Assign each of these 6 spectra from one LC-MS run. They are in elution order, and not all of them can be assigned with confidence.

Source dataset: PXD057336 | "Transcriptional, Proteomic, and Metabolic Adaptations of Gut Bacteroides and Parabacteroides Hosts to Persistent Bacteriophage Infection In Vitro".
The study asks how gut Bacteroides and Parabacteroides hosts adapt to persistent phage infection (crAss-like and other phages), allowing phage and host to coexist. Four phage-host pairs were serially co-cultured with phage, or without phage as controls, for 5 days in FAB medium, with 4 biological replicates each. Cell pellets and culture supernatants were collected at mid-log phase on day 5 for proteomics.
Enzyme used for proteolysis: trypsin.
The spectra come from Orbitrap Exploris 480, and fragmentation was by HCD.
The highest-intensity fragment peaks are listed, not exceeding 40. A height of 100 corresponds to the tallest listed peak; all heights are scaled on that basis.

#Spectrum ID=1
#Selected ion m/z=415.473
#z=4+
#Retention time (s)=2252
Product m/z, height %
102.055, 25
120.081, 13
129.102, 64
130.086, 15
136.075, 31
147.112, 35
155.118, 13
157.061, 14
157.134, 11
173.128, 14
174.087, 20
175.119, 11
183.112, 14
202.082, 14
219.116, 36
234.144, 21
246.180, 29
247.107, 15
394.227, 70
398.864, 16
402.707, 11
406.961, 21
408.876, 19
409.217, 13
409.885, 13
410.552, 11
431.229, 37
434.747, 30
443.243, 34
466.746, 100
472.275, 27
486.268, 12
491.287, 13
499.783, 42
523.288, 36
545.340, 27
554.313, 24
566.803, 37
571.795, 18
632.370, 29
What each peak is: immonium E 102.055 | y1-18 129.102 | y1-17 130.086 | y1 147.112 | y8-17(2+) 486.268 | y4 545.340 | y5 632.370
Suggested sequence: KETQTT[-18.0106]ENLSELRK, very low or KET[-18.0106]QTTENLSELRK, very low or KETQT[-18.0106]TENLSELRK, very low or AIYAKIDSISYEASK, very low

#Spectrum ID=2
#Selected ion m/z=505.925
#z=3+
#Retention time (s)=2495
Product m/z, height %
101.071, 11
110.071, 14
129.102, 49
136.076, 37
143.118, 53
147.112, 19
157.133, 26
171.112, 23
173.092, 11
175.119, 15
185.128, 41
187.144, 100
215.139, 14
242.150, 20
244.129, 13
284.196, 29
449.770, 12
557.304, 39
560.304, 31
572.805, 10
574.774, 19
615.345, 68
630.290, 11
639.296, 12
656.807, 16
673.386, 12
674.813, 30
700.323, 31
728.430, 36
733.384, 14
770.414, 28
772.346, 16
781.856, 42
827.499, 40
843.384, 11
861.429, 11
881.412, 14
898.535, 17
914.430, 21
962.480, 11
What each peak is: immonium Q 101.071 | y1-18 129.102 | y1 147.112 | y5 560.304 | y6 673.386 | b7 772.346 | b8 843.384
Suggested sequence: KEQEAADALN[+0.9840]NAIK, low or KEQEAADALNN[+0.9840]AIK, low
Too few site-determining ions to place the modification firmly.

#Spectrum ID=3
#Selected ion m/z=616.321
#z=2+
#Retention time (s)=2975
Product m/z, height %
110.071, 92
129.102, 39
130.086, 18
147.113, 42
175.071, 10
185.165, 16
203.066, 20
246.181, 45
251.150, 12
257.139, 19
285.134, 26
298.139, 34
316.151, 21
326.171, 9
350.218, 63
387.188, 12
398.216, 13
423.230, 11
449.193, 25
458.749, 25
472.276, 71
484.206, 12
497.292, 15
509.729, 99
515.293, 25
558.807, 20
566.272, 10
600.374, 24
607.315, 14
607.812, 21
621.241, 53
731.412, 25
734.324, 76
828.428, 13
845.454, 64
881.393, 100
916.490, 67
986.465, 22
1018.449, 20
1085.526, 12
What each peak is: y1-18 129.102 | y1-17 130.086 | y1 147.113 | a2 175.071 | b2 203.066 | y2 246.181 | b3-18 298.139 | b3 316.151 | internal PEV 326.171 | b4 387.188 | y7(2+) 423.230 | y8(2+) 458.749 | y4 472.276 | b5-17 484.206 | y9(2+) 515.293 | y10(2+) 558.807 | y5 600.374 | precursor-18(2+) 607.315 | precursor-17(2+) 607.812 | y6 731.412 | y7-17 828.428 | y7 845.454 | y8 916.490 | b9 986.465 | b10 1085.526
Suggested sequence: N[+0.9840]SLANMKPEVK, high

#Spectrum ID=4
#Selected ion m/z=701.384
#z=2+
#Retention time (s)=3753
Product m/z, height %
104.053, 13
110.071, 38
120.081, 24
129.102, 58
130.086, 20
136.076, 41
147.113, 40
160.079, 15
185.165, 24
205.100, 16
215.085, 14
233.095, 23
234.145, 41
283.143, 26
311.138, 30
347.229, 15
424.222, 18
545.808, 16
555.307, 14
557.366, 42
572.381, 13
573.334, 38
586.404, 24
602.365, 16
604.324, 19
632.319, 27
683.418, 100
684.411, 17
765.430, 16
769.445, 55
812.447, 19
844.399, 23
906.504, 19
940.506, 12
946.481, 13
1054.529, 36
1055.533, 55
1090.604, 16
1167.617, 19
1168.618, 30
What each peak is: immonium H 110.071 | immonium F 120.081 | y1-18 129.102 | y1-17 130.086 | immonium Y 136.076 | y1 147.113 | y2 234.145 | a2 283.143 | b2 311.138 | y3 347.229 | b3 424.222 | y5 557.366 | a5 604.324 | b5 632.319 | y7 769.445 | b7 844.399 | y8 906.504 | b9 1054.529 | b9 13C 1055.533 | b10 1167.617 | b10 13C 1168.618
Suggested sequence: YFLAHPDPIISK as its M+1 isotope, high

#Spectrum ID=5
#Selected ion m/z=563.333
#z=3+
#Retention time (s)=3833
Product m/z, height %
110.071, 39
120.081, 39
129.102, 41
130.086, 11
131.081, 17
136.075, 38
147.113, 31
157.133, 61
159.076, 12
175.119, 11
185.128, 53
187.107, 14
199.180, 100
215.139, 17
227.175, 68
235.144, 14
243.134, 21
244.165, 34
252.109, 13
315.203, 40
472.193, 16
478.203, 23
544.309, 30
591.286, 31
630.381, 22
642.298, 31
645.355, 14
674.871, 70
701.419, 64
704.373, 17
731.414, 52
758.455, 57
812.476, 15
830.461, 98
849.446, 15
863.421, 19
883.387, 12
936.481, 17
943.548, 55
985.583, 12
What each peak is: immonium H 110.071 | immonium F 120.081 | y1-18 129.102 | y1-17 130.086 | y1 147.113 | a2 199.180 | b2 227.175 | y3 315.203 | internal PEHN 478.203 | internal PEHNI 591.286 | y12(2+) 674.871 | y13(2+) 731.414 | y7 758.455 | y9 985.583
Suggested sequence: IIIPEHNIPAFKPAK, fairly high

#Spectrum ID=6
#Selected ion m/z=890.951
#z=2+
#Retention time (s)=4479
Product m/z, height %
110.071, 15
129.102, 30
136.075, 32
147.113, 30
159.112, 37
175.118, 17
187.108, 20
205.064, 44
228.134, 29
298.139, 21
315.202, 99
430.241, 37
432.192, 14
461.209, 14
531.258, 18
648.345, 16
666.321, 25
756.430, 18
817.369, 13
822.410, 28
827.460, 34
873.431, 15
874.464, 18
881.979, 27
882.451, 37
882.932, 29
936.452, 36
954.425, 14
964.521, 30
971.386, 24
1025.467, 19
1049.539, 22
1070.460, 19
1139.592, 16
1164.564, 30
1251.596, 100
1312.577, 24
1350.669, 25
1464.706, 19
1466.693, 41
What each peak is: immonium H 110.071 | y1-18 129.102 | immonium Y 136.075 | y1 147.113 | internal AGV 228.134 | b3 298.139 | y3 315.202 | y8 756.430 | b7 817.369 | y9 827.460 | b8 954.425 | y10 964.521 | b9 1025.467 | b14 1466.693
Suggested sequence: TD[-18.0106]VYENLHAAGVVDPAK, very low or T[-18.0106]DVYENLHAAGVVDPAK, very low
Too few site-determining ions to place the modification firmly.